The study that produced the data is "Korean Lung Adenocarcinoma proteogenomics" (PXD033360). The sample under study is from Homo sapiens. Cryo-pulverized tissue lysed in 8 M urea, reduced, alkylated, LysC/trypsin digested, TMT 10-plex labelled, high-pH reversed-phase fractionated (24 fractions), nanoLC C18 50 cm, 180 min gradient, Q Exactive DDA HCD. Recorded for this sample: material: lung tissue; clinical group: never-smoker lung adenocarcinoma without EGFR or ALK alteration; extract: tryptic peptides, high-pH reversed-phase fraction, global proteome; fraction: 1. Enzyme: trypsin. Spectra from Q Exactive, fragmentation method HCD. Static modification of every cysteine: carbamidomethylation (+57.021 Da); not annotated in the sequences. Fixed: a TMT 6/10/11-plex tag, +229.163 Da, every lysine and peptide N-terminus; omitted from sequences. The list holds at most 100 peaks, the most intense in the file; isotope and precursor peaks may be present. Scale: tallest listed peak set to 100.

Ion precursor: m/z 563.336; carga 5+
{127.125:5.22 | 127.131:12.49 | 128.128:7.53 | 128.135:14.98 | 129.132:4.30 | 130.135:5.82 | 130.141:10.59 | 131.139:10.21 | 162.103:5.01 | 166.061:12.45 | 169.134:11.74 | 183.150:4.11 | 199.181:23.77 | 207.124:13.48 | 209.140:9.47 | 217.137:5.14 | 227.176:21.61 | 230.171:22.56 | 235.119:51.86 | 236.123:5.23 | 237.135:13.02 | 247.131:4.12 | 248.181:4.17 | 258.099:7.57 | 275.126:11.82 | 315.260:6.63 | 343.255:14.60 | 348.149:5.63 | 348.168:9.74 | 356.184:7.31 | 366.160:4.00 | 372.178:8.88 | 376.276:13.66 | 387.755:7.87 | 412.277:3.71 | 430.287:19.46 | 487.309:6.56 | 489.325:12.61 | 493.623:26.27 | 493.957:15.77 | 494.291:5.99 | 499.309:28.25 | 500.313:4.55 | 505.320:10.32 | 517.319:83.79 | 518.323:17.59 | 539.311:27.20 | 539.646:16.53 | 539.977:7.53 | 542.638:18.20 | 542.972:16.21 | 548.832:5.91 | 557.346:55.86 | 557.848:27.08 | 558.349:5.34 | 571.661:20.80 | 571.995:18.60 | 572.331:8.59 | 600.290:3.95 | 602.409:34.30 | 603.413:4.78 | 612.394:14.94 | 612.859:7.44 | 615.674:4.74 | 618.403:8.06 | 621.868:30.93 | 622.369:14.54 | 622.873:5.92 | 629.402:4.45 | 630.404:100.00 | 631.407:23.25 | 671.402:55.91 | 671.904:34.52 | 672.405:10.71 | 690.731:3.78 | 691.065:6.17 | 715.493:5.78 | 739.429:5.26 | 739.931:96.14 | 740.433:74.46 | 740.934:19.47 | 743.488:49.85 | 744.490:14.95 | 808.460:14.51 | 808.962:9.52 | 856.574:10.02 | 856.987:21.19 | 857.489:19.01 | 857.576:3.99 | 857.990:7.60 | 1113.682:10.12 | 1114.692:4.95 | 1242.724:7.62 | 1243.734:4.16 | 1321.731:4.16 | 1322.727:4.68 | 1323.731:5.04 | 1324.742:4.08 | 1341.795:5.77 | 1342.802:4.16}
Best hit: LSSLIILMPHHVEPLERLEK
Probability: 99%
Mods: only the fixed ones; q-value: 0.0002; Organism: Homo sapiens; Precursor neutral mass: 2811.644 Da; Stretches of unproven order: L7-M8, P14-E16
Matched peaks:
m/z 127.125: reporter ion
m/z 127.131: reporter ion
m/z 128.128: reporter ion
m/z 128.135: reporter ion
m/z 129.132: reporter ion
m/z 130.135: reporter ion
m/z 130.141: reporter ion
m/z 131.139: reporter ion
m/z 199.181: internal LI-28
m/z 207.124: internal PH-28
m/z 209.140: internal HV-28
m/z 227.176: internal LI
m/z 230.171: tag ion
m/z 235.119: internal PH
m/z 236.123: internal PH M+1
m/z 237.135: internal HV
m/z 247.131: internal HH-28
m/z 275.126: internal HH
m/z 315.260: a1
m/z 343.255: b1
m/z 366.160: internal MPH
m/z 372.178: internal PHH
m/z 376.276: y1
m/z 387.755: y4^2
m/z 412.277: b2-18
m/z 430.287: b2
m/z 487.309: y2-18
m/z 489.325: a3
m/z 493.623: y10^3
m/z 493.957: y10^3 M+1
m/z 494.291: y10^3 M+2
m/z 499.309: b3-18
m/z 500.313: b3-18 M+1
m/z 505.320: y2
m/z 517.319: b3
m/z 518.323: b3 M+1
m/z 539.311: y11^3
m/z 539.646: y11^3 M+1
m/z 539.977: y11^3 M+2
m/z 548.832: y7-17^2
m/z 557.346: y7^2
m/z 557.848: y7^2 M+1
m/z 558.349: y7^2 M+2
m/z 571.661: y12^3
m/z 571.995: y12^3 M+1
m/z 572.331: y12^3 M+2
m/z 600.290: internal PHHVE
m/z 602.409: a4
m/z 603.413: a4 M+1
m/z 612.394: b4-18
m/z 612.859: y8-18^2
m/z 618.403: y3
m/z 621.868: y8^2
m/z 622.369: y8^2 M+1
m/z 622.873: y8^2 M+2
m/z 630.404: b4
m/z 631.407: b4 M+1
m/z 671.402: y9^2
m/z 671.904: y9^2 M+1
m/z 672.405: y9^2 M+2
m/z 690.731: y15^3
m/z 691.065: y15^3 M+1
m/z 715.493: a5
m/z 739.931: y10^2
m/z 740.433: y10^2 M+1
m/z 740.934: y10^2 M+2
m/z 743.488: b5
m/z 744.490: b5 M+1
m/z 808.460: y11^2
m/z 808.962: y11^2 M+1
m/z 856.574: b6
m/z 856.987: y12^2
m/z 857.489: y12^2 M+1
m/z 857.576: b6 M+1
m/z 857.990: y12^2 M+2
m/z 1113.682: y7
m/z 1114.692: y7 M+1
m/z 1242.724: y8
m/z 1243.734: y8 M+1
m/z 1341.795: y9
m/z 1342.802: y9 M+1